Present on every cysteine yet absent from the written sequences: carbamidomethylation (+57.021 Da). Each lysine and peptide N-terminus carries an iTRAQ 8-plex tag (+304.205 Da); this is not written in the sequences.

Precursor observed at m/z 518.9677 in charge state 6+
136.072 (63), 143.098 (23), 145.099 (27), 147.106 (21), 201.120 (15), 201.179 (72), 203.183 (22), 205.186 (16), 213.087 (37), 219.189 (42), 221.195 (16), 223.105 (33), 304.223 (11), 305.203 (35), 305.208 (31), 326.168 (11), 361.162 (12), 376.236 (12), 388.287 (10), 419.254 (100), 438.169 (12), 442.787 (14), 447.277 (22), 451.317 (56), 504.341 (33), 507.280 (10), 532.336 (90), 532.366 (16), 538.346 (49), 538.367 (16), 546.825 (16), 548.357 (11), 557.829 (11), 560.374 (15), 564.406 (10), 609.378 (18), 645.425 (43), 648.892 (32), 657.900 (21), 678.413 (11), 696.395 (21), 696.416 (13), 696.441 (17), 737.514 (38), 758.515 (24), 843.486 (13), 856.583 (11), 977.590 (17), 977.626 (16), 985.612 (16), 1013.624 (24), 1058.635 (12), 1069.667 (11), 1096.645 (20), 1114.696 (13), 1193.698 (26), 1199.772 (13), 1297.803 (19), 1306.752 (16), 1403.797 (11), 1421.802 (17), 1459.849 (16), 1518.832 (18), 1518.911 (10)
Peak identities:
451.317	y_1+ +K
977.590	y_5+
546.825	y_6++ +D
1193.698	y_7+ +T
1306.752	y_8+ +L
1421.802	y_9+ +D
1518.832	y_10+ +P
737.514	b_1+ +K
442.787	b_2++ +F
1013.624	b_3+ +E
557.829	b_4++ +T
657.900	b_6++ +LS
1403.797	y_9-H2O+
1096.645	b_4-H2O+
648.892	b_6-H2O++
1459.849	b_7-H2O+
856.583	a_2+
985.612	a_3+
326.168	int LPD
Proposed peptide: KFETLSYLPDLTDEQLRK - confident, 99%
Modified residues: only the fixed ones
Mass error: -0.3 ppm
Matched intensity: 26%
Bonds covered: 12 of 17
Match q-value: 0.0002
Species: Arachis hypogaea
Order taken from the database: L5-S6, Y7-L8, E14-R17

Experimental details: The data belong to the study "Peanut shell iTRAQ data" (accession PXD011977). Derived from Arachis hypogaea. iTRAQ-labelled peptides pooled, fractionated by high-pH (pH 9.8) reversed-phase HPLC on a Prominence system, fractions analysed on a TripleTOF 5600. Sample details: run type: fraction series; material: shell; extract: high-pH reversed-phase peptide fraction; itraq channels: mixed treatment conditions. The peptides result from digestion with trypsin. The peptides were measured on TripleTOF 5600.